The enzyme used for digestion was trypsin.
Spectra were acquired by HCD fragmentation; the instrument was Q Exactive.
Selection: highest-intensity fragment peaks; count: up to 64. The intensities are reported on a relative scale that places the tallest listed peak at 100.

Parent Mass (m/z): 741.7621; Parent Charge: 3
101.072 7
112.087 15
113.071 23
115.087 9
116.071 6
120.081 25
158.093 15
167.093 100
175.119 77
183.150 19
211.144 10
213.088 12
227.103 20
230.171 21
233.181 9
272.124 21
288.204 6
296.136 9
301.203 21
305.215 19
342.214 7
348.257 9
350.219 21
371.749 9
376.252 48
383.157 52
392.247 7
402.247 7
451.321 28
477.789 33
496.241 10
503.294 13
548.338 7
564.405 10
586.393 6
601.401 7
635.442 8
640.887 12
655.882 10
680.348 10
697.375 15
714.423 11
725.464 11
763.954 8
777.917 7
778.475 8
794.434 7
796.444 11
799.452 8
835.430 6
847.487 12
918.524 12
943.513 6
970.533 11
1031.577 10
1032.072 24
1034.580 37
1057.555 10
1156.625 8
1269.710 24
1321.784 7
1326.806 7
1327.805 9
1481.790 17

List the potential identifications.
[TMTpro]-APIRPDIVNFVH[Carbamidomethyl]TNLR
Reliability: highly likely, 90%

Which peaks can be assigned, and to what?
175.119 = y1; 376.252 = b1; 477.789 = b6^2; 120.081 = immonium F; 1269.710 = y10; 305.215 = tag ion; 1481.790 = y12; 697.375 = y5; 112.087 = immonium R-NH3; 158.093 = y1-NH3; 503.294 = y4; 640.887 = b9^2; 725.464 = b4-NH3; 796.444 = y6; 714.423 = b10^2; 680.348 = y5-NH3; 1057.555 = y8; 371.749 = b4^2; 348.257 = a1; 1156.625 = y9; 763.954 = b11^2; 402.247 = y3; 586.393 = b3; 288.204 = y2; 943.513 = y7

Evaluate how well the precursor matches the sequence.
The calculated m/z equals 741.7609; accordingly, the error equals +1.6 ppm.